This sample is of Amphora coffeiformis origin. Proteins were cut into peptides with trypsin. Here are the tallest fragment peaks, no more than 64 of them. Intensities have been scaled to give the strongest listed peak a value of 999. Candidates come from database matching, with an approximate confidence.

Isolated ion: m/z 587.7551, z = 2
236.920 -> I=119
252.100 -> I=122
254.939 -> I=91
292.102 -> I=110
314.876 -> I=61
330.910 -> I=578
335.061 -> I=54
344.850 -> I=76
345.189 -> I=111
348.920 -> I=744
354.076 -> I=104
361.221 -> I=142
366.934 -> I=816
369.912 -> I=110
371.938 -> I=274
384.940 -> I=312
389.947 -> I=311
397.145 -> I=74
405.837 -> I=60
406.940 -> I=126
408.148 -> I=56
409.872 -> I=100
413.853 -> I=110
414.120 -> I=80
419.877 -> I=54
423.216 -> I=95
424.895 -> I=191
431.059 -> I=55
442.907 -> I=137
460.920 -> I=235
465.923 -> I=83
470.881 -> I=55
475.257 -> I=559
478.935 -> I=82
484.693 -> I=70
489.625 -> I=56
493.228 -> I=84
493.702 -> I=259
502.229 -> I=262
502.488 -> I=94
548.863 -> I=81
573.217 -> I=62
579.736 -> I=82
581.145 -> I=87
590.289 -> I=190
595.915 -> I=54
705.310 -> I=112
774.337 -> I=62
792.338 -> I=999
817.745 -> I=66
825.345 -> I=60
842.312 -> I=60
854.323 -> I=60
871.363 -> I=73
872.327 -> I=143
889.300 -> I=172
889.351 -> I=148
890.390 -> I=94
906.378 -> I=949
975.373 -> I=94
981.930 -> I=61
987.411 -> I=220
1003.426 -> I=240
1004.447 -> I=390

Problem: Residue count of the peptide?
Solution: 11 residues long.

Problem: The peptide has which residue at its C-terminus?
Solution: R, arginine.

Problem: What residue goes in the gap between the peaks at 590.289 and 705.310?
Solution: Observed difference: 115.021. Matching residue: aspartate (D). Residue mass: 115.027.

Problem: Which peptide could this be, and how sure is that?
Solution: GNPNSDDNSVR
Chance of being right: 0.99
Next best: -

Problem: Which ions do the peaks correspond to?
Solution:
- 361.221: y3
- 475.257: y4
- 590.289: y5
- 705.310: y6
- 792.338: y7
- 906.378: y8
- 1003.426: y9
- 502.229: y9++
- 774.337: y7-H2O
- 889.351: y8-NH3
- 493.228: y9-H2O++
- 493.702: y9-NH3++
- 252.100: b3-NH3

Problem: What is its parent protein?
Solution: VWFD domain-containing protein (A0A516EZ46), residues 91 to 101.

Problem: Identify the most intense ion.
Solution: At m/z 792.338 the ion is y7, which denotes the last 7 residues (SDDNSVR), charge 1+.

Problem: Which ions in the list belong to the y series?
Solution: y3, y4, y5, y6, y7, y8 and y9.

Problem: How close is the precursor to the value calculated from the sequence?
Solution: m/z calculated: 587.7578. Resulting error: -4.6 ppm.